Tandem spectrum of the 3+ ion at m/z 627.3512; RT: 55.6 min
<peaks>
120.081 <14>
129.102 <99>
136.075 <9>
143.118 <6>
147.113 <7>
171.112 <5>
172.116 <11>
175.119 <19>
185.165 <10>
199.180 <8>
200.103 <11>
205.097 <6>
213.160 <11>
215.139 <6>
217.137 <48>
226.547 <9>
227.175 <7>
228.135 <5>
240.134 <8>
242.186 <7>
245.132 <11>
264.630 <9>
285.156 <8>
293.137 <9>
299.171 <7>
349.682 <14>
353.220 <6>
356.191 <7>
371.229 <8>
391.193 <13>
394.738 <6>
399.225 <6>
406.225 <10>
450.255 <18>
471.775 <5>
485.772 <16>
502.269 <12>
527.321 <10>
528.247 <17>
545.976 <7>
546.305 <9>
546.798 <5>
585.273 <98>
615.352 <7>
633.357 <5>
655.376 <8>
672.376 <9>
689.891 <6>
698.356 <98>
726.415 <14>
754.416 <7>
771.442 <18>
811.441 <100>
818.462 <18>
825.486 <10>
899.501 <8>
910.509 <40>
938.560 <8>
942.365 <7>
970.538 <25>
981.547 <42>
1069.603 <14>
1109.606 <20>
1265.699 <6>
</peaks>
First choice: MLKELGVQAVIIGHSER (0.99)
Modified residues: none
Molecular formula: C82H142N24O24S
Source protein: Triosephosphate isomerase (tpiA, H9UA75)
Species: Fervidobacterium pennivorans
Order not fixed by the main ion series: M1-L2, S15-E16
Ions assigned: 175.12 -> y1, 391.19 -> y3, 528.25 -> y4, 264.63 -> y4^2, 585.27 -> y5, 293.14 -> y5^2, 698.36 -> y6, 349.68 -> y6^2, 811.44 -> y7, 406.23 -> y7^2, 910.51 -> y8, 981.55 -> y9, 1109.61 -> y10, 1265.70 -> y12, 633.36 -> y12^2, 689.89 -> y13^2, 754.42 -> y14^2, 818.46 -> y15^2, 545.98 -> y15^3, 245.13 -> b2, 502.27 -> b4, 615.35 -> b5, 672.38 -> b6, 771.44 -> b7, 899.50 -> b8, 450.26 -> b8^2, 970.54 -> b9, 485.77 -> b9^2, 1069.60 -> b10, 546.31 -> y10-H2O^2, 546.80 -> y10-NH3^2, 299.17 -> b5-H2O^2, 217.14 -> a2, 143.12 -> internal LG-CO, 171.11 -> internal LG, 185.17 -> internal VI-CO, 199.18 -> internal II-CO, 200.10 -> internal QA, 213.16 -> internal VI, 227.18 -> internal II, 228.14 -> internal VQ, 242.19 -> internal LK, 285.16 -> internal GVQ, 353.22 -> internal LKE-H2O, 356.19 -> internal GVQA, 371.23 -> internal LKE, 399.23 -> internal ELGV

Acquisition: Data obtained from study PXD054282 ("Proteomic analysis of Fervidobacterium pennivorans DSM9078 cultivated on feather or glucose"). Sample organism: Fervidobacterium pennivorans DSM 9078. Conditions of this sample: strain: DSM 9078; genome: CP003260. The protein sample was treated with trypsin for digestion. MS/MS acquired on Orbitrap Exploris 480.